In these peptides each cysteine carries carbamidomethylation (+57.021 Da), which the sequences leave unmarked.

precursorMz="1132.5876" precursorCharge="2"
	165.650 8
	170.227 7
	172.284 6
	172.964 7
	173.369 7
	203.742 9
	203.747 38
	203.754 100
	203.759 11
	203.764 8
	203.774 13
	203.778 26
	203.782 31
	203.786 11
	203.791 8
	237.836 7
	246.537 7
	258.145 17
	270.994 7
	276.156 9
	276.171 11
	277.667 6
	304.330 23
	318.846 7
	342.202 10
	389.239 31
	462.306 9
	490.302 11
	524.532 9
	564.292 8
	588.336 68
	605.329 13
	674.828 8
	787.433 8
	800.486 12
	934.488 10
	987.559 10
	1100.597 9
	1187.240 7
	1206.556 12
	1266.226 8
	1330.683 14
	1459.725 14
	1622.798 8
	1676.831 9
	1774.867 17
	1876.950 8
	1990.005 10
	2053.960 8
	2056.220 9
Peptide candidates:
#1 KFTIDSLETENADLVAQIEK	99%
Formula: C99H162N24O36
Mass error: +1.0 ppm
Intensity explained: 36%
Cleavages seen: 10 of 19
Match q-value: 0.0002
Observed mass: 2263.161 Da
Annotated peaks: 258.145: y2-H2O, 276.156: y2, 276.171: b2, 389.239: y3, 462.306: a4, 490.302: b4, 588.336: y5, 605.329: b5, 787.433: b7-H2O, 800.486: y7, 934.488: b8, 1100.597: y10, 1330.683: y12, 1459.725: y13, 1676.831: b15, 1774.867: y16

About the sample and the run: Cleaved with trypsin. Analysis was carried out on Q Exactive.